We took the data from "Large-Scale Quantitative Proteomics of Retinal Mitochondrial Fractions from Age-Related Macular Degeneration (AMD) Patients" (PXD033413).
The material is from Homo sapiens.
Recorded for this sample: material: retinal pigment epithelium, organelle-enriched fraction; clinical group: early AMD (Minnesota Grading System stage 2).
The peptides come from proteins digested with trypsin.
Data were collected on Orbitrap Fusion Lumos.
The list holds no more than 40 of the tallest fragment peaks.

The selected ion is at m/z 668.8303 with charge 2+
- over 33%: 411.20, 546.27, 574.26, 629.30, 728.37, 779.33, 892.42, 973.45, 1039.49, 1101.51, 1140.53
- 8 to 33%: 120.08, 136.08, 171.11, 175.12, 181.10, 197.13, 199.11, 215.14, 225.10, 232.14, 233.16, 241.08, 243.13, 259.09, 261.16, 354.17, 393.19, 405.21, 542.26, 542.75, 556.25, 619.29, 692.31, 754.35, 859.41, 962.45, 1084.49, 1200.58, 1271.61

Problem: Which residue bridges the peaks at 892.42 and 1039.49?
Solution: Gap 147.07: phenylalanine (F), residue mass 147.07.

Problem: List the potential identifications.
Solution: {"VPTFLSMDVDGR": "99%"}

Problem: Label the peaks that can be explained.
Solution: 175.12 is y1 | 232.14 is y2 | 779.33 is y7 | 892.42 is y8 | 1039.49 is y9 | 1140.53 is y10 | 619.29 is y11(2+) | 197.13 is b2 | 120.08 is imm F
Probable second peptide in the scan: HSSVYPTQEELEAVQNMVSHTER (4+, m/z 668.56): 225.10 is b2 | 405.21 is y3 | 411.20 is b4 | 574.26 is b5 | 629.30 is y5 | 728.37 is y6 | 859.41 is y7 | 973.45 is y8 | 1101.51 is y9 | 1200.58 is y10 | 1271.61 is y11